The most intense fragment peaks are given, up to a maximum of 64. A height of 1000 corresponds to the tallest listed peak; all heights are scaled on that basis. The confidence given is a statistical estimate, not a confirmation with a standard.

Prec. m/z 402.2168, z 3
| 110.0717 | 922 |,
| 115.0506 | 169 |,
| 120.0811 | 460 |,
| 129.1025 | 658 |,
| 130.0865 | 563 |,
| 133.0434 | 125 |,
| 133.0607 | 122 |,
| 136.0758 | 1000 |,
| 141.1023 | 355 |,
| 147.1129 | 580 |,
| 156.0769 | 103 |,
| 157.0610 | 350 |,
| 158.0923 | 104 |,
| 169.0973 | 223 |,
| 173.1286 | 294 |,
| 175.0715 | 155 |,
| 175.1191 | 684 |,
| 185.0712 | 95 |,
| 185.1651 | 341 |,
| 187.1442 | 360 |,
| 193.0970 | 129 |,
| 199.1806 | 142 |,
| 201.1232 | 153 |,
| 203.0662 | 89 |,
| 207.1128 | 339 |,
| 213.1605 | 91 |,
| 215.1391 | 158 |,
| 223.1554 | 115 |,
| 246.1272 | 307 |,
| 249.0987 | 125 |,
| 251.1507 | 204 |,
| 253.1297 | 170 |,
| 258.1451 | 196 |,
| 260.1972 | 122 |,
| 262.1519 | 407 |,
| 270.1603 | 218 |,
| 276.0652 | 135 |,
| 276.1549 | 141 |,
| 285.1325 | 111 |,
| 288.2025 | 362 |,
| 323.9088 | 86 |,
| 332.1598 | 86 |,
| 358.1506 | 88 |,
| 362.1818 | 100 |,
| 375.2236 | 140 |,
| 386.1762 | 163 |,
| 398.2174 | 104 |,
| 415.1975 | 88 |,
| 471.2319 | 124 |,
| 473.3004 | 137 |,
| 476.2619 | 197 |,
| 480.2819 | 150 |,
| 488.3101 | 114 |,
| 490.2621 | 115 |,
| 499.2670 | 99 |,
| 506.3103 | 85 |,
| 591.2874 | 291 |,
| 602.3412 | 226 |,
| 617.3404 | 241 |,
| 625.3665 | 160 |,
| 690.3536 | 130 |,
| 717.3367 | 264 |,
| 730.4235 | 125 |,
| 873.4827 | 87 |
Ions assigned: y1 = 147.11, y2 = 276.15, y3 = 375.22, y4 = 488.31, y5 = 625.37, y7 = 873.48, b2 = 169.10, b3 = 332.16, b6 = 717.34, y1-H2O = 129.10, y1-NH3 = 130.09, y2-H2O = 258.15, b4-H2O = 415.20, a2 = 141.10, internal FHI = 398.22, internal TFHI = 499.27, imm. H = 110.07, imm. F = 120.08, imm. Y = 136.08
Peptide call: PAYTFHIVEK 80%; PAYTFHVIEK 15%

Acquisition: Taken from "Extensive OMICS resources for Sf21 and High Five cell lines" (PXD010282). Species in the dataset: Spodoptera frugiperda and Trichoplusia ni. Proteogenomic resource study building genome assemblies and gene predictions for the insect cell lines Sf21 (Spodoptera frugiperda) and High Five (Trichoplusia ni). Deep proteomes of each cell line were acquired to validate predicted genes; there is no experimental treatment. Sample conditions: strain: Sf21; material: cells; extract: tryptic peptides, high pH reversed-phase prefractionated; method: MaxQuant Andromeda peak list, HCD FTMS. Proteolytic enzyme: trypsin. Charge deconvolution was applied to those fragments whose charge was readable.